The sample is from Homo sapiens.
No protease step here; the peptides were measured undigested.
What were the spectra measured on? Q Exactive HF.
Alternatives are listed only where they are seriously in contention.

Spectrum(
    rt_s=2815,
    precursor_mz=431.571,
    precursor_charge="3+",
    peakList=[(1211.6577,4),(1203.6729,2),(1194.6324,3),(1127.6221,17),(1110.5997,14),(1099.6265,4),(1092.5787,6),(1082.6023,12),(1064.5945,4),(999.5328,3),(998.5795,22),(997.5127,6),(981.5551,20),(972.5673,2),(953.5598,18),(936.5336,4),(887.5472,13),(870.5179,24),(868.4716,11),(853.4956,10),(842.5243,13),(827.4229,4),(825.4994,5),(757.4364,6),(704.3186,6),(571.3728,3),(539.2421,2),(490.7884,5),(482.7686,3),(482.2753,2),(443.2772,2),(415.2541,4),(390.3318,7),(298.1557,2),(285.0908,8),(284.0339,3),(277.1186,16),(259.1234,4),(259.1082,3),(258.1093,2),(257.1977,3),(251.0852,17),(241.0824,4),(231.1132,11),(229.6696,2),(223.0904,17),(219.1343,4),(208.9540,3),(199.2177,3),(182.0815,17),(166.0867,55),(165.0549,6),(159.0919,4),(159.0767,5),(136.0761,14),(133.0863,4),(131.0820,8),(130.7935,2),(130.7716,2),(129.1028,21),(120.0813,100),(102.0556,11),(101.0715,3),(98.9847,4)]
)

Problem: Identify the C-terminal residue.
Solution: That is phenylalanine (F).

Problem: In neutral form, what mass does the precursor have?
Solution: 1291.691 Da, where the mass equals 3 times (m/z − 1.00728).

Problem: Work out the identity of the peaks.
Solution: 101.0715 [imm Q] | 102.0556 [imm E] | 120.0813 [imm F] | 129.1028 [b2(2+)] | 159.0919 [imm W] | 166.0867 [y1] | 257.1977 [b2] | 258.1093 [internal QE] | 277.1186 [y2-H2O] | 443.2772 [b3] | 490.7884 [b8-H2O(2+)] | 571.3728 [b4] | 757.4364 [b6] | 842.5243 [a7] | 853.4956 [b7-NH3] | 870.5179 [b7] | 981.5551 [b8-NH3] | 998.5795 [b8] | 1099.6265 [a9] | 1110.5997 [b9-NH3] | 1127.6221 [b9]

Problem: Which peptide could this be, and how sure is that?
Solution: KKWKGEIQEF, probability 99%

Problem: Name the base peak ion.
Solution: At m/z 120.0813: imm F, corresponding to the immonium ion of phenylalanine.

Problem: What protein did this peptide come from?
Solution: Rho-related GTP-binding protein RhoE (RND3, P61587), residues 115 to 124.

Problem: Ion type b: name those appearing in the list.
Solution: b2, b3, b4, b6, b7, b8 and b9.

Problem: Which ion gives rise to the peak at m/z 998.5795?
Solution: At m/z 998.5795: b8, corresponding to the first 8 residues (KKWKGEIQ), charge 1+.